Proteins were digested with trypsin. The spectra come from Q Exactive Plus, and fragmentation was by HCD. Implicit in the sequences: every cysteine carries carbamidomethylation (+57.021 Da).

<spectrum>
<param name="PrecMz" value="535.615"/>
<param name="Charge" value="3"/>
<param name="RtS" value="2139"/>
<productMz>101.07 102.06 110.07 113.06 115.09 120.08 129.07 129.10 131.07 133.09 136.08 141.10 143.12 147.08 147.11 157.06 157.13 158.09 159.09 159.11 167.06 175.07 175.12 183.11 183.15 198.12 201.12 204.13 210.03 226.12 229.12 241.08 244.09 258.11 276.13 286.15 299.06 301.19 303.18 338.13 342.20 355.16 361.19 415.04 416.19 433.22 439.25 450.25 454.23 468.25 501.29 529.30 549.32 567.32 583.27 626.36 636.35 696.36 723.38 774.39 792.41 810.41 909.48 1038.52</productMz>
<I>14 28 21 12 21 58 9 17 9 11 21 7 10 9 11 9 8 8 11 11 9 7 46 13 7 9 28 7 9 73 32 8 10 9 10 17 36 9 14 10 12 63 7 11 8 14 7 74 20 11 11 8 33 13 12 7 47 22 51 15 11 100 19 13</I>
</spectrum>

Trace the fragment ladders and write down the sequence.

Precursor m/z 535.615 at 3+ works out to 1603.823 Da neutral mass.

Reading the y ions from the C-terminus, with water plus a proton (19.018) as the start:
y1 175.12: +156.10 = R
y2 303.18: +128.06 = Q
y3 450.25: +147.07 = F
y4 549.32: +99.07 = V
y5 636.35: +87.03 = S
y6 723.38: +87.03 = S
y7 810.41: +87.03 = S
y8 909.48: +99.07 = V
y9 1038.52: +129.04 = E
Final y -> MH+: 566.31 = a gap, not read here

We read the b series from the N-terminus, starting from a proton (1.007):
b2 229.12: +228.11 = possibly D + L/I, or E + V, or M + P
b3 342.20: +113.08 = L/I
b4 439.25: +97.05 = P
b5 567.32: +128.07 = Q
b6 696.36: +129.04 = E

These steps get as far as [228.11]LPQEVSSSVFQR, leaving the gaps open. L is written for L/I.

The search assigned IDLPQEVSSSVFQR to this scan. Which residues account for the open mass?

228.11 Da is ID, whose residues add up to 228.111.
The peptide's calculated mass is 1603.821 Da.

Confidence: 99%
Peak identities: 175.12 -> y1, 303.18 -> y2, 450.25 -> y3, 549.32 -> y4, 636.35 -> y5, 723.38 -> y6, 810.41 -> y7, 909.48 -> y8, 1038.52 -> y9, 229.12 -> b2, 342.20 -> b3, 439.25 -> b4, 567.32 -> b5, 696.36 -> b6, 158.09 -> y1-NH3, 286.15 -> y2-NH3, 433.22 -> y3-NH3, 792.41 -> y7-H2O, 201.12 -> a2, 147.08 -> SS-CO internal, 157.06 -> SS-H2O internal, 175.07 -> SS internal, 198.12 -> PQ-CO internal, 226.12 -> PQ internal, 258.11 -> QE internal, 276.13 -> FQ internal, 355.16 -> PQE internal, 454.23 -> DLPQ internal, 468.25 -> LPQE internal, 101.07 -> imm. Q, 102.06 -> imm. E, 120.08 -> imm. F